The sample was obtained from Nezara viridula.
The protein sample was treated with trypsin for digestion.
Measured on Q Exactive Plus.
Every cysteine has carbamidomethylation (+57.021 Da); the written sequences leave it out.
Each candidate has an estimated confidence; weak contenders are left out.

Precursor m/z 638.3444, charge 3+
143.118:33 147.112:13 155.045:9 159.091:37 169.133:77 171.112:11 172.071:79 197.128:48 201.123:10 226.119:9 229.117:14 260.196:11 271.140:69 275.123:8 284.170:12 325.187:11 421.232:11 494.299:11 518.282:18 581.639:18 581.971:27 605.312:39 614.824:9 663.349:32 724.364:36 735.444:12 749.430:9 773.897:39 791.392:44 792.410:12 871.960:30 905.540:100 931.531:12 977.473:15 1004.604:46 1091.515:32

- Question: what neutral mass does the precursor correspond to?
  The m/z less the proton mass (1.00728), all multiplied by 3, is 1912.011 Da.

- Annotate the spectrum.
  147.11 is y1, 284.17 is y2, 421.23 is y3, 518.28 is y4, 605.31 is y5, 791.39 is y6, 977.47 is y7, 1091.52 is y8, 724.36 is y12^2+, 773.90 is y13^2+, 871.96 is y15^2+, 581.64 is y15^3+, 171.11 is b2, 143.12 is a2, 159.09 is imm W, 581.97 is y15^3+ M+1

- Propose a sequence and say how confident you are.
  AVPVVGSIVNWWSPHHK
ID confidence: very high